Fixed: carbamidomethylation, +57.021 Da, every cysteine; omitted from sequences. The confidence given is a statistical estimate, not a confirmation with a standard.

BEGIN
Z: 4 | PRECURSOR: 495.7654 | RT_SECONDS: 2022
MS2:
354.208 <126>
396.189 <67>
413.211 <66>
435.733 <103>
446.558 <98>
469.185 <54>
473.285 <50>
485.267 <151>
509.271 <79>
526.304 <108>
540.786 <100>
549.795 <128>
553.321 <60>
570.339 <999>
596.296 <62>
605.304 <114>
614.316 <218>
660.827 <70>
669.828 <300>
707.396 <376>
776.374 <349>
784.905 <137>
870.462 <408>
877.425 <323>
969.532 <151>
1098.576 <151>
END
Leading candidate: NIAIGGVQEEVYHPNALR 0.99
PTMs: none; Calculated mass: 1979.0225 Da; Share of listed intensity explained: 85%; Backbone bonds with an ion: 9 of 17; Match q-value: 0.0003; Protein: Aquaporin TIP1-2 (TIP1-2, Q41963); Observed mass: 1979.032 Da
Identified fragments:
- 354.208: y6(2+)
- 435.733: y7(2+)
- 473.285: y4
- 485.267: y8(2+)
- 509.271: b6-NH3
- 526.304: b6
- 540.786: y9-H2O(2+)
- 549.795: y9(2+)
- 553.321: y5-NH3
- 570.339: y5
- 605.304: y10-H2O(2+)
- 614.316: y10(2+)
- 669.828: y11-NH3(2+)
- 707.396: y6
- 776.374: y14-NH3(2+)
- 784.905: y14(2+)
- 870.462: y7
- 969.532: y8
- 1098.576: y9

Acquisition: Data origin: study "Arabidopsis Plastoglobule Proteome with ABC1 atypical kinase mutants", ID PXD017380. Organism of origin: Arabidopsis thaliana. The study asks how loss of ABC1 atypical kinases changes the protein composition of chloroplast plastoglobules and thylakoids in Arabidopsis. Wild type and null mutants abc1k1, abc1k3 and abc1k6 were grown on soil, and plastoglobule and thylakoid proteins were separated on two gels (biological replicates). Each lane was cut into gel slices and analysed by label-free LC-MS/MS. The sample: strain: Col-0; time: 2.5 weeks growth; medium: soil, 16 hour photoperiod. The enzyme used for digestion was trypsin. The data come from Q Exactive.